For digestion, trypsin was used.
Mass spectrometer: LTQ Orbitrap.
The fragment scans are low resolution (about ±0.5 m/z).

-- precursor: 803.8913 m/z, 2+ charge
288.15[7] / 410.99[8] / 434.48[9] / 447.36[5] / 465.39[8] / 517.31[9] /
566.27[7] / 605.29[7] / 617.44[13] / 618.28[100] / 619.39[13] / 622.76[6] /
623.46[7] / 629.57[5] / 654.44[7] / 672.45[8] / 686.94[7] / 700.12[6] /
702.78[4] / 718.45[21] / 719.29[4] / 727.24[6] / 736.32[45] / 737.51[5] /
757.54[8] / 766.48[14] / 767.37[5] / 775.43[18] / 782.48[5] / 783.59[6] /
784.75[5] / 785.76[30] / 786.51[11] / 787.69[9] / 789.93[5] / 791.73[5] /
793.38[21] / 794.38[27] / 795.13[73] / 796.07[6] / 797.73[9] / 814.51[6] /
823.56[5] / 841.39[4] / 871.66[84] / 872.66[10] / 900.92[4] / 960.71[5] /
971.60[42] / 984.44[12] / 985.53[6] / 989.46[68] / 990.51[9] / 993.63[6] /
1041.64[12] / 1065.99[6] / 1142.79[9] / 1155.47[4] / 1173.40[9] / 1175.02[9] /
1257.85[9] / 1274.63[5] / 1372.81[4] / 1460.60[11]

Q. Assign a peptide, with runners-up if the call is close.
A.
- SFDDTGLGPVPSTWK: 99%

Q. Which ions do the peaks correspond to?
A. y(3) +TWK at 434.48 | y(5) +PS at 618.28 | y(7) +PV at 814.51 | y(8) +G at 871.66 | y(9) +L at 984.44 | y(10) +G at 1041.64 | y(11) +T at 1142.79 | y(12) +D at 1257.85 | y(12)^2 at 629.57 | y(13) +D at 1372.81 | y(13)^2 at 686.94 | b(4) at 465.39 | b(5) +T at 566.27 | b(6) +G at 623.46 | b(7) +L at 736.32 | b(8) +G at 793.38 | b(10) +PV at 989.46 | b(12) +PS at 1173.40 | b(13) +T at 1274.63 | b(14) +W at 1460.60 | b(4)-18 at 447.36 | b(6)-18 at 605.29 | b(7)-18 at 718.45 | b(8)-18 at 775.43 | b(10)-18 at 971.60 | b(12)-18 at 1155.47 | parent-18^2 at 795.13 | y(5) isotope at 619.39 | b(7)-18 isotope at 719.29 | b(7) isotope at 737.51 | y(8) isotope at 872.66 | y(9) isotope at 985.53 | b(10) isotope at 990.51